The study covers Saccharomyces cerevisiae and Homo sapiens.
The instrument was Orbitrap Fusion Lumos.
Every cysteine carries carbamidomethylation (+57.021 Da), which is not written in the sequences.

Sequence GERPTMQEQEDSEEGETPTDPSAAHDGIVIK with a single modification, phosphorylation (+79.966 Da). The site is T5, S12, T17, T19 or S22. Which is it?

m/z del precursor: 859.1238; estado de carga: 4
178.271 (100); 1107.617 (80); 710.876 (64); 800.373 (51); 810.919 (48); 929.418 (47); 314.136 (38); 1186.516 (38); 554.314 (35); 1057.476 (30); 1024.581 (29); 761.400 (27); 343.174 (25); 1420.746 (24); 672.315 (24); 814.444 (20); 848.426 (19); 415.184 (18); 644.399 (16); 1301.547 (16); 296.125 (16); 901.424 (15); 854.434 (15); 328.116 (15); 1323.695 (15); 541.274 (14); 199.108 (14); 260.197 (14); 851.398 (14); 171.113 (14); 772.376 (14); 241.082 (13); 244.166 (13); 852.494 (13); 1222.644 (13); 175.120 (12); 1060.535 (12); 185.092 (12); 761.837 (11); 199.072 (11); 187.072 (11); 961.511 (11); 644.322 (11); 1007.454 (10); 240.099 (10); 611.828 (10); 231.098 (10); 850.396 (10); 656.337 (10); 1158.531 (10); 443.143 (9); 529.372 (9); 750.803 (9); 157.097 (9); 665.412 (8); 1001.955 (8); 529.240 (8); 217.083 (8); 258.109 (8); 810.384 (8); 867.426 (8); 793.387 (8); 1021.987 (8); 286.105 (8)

y15 2+ at 761.400 and y17 2+ at 854.434: consistent with S12, not with T17. A fit to b7 at 800.373, b8 at 929.418 and b10 at 1186.516 is obtained with S12 and not with T5. Compatible with y14 2+ at 710.876, y15 2+ at 761.400 and y14 at 1420.746: S12. Not compatible: T19. The modification resides on S12; written in full, GERPTMQEQEDS[+79.9663]EEGETPTDPSAAHDGIVIK.

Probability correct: 95%
Annotated peaks:
157.097  int. PS-CO
171.113  int. GI
185.092  int. PS
187.072  b2
199.072  int. TD-H2O
199.108  int. PT
217.083  int. TD
231.098  int. ET
240.099  int. QE-H2O
258.109  int. QE
260.197  y2
296.125  int. PTD-H2O
314.136  int. PTD
343.174  b3
415.184  int. TPTD
529.240  b9 2+
529.372  y5
541.274  b5
554.314  y11 2+
611.828  y12 2+
644.322  a6
644.399  y6
672.315  b6
710.876  y14 2+
761.400  y15 2+
772.376  a7
800.373  b7
852.494  y8
854.434  y17 2+
901.424  a8
929.418  b8
1057.476  b9
1107.617  y11
1158.531  a10
1186.516  b10
1222.644  y12
1301.547  b11
1323.695  y13
1420.746  y14